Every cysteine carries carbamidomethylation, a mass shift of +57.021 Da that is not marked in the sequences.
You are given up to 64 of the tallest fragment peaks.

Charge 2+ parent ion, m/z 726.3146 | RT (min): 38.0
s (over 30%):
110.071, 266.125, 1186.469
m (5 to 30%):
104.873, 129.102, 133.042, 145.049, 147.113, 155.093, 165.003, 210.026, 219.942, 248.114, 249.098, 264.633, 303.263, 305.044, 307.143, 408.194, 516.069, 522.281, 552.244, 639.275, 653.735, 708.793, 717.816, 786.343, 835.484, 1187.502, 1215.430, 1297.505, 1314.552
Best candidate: HQGDEVFSGSTCK
ID confidence: 99%
Also possible: none in contention
PTMs: only the fixed ones | Formula: C59H90N18O23S | Theoretical neutral mass: 1450.6147 Da | Precursor mass error: -0.0 ppm | Intensity explained: 54% | Backbone bonds with an ion: 8 of 12
Explained peaks:
110.07: imm(H)
129.10: y1-H2O
133.04: imm(C(cam))
147.11: y1
248.11: b2-H2O
249.10: b2-NH3
266.13: b2
307.14: y2
408.19: y3
552.24: y5
639.28: y6
786.34: y7
1314.55: y12

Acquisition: The sample was taken from Arabidopsis thaliana. Flower tissue immunoprecipitation, methanol/ammonium acetate precipitation, reduction, alkylation, trypsin digestion; Easy-nanoLC-1000 coupled to Q-Exactive Plus, data-dependent acquisition, 160 min gradient. Conditions of this sample: material: flowers, immunoprecipitated. Peptides were generated by digestion with trypsin.